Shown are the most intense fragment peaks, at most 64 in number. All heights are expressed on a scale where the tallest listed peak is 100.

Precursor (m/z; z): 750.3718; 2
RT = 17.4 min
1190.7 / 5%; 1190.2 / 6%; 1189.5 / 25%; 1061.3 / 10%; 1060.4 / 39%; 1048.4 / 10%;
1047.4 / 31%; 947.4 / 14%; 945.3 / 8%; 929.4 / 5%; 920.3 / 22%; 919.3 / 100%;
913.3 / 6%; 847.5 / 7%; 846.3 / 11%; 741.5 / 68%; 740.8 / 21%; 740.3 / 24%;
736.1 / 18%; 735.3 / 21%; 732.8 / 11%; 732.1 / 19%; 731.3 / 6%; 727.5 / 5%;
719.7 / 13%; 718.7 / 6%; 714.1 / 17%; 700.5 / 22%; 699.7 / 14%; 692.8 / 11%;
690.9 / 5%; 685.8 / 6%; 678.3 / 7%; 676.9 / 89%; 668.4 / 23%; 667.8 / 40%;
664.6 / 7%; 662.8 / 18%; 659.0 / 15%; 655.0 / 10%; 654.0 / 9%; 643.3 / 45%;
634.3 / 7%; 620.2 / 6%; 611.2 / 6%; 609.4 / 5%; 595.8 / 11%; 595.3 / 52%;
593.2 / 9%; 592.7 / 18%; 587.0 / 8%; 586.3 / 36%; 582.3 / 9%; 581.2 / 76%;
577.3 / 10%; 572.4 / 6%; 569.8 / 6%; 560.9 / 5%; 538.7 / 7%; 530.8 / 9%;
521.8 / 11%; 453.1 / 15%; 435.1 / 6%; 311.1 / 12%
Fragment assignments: {"y2": 311.1, "y8": 919.3, "y9": 1047.4, "y10(2+)": 592.7, "y11(2+)": 643.3, "y12(2+)": 692.8, "b4": 453.1, "b5": 581.2, "b6": 678.3, "b8": 846.3, "b9": 947.4, "b10": 1060.4, "b10(2+)": 530.8, "b11": 1189.5, "b11(2+)": 595.3, "b12(2+)": 676.9, "y11-H2O(2+)": 634.3, "b4-H2O": 435.1, "b9-H2O": 929.4, "precursor-H2O(2+)": 741.5, "b5 iso1": 582.3, "y8 iso1": 920.3, "y9 iso1": 1048.4, "b10 iso1": 1061.3}
What it could be:
#1 DVTHKPPATIEYE - very strong
Mods: none; Precursor error: -0.9 ppm; Cleavages seen: 11 of 12; Protein: GMP synthase [glutamine-hydrolyzing] subunit B (guaAB, Q9HP33); Protein positions: 293-305; Order not fixed by the main ion series: P7-A8

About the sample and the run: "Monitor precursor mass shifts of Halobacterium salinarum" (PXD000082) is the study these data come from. Organisms in this study: Halobacterium salinarum and Homo sapiens. Cells lysed; gas vesicles removed by flotation and ultracentrifugation (GV-depleted lysate); proteins trypsin-digested, C18 spin-column cleanup; LC-MS/MS on LTQ-Orbitrap XL, SEQUEST search. Sample conditions: strain: NRC-1; material: gas vesicle-depleted cell lysate; medium: complex Halobacterium medium with trace metals (CM+). The digestion used trypsin. Precursor fragmentation: CID. Fragment tolerance: 0.5 m/z.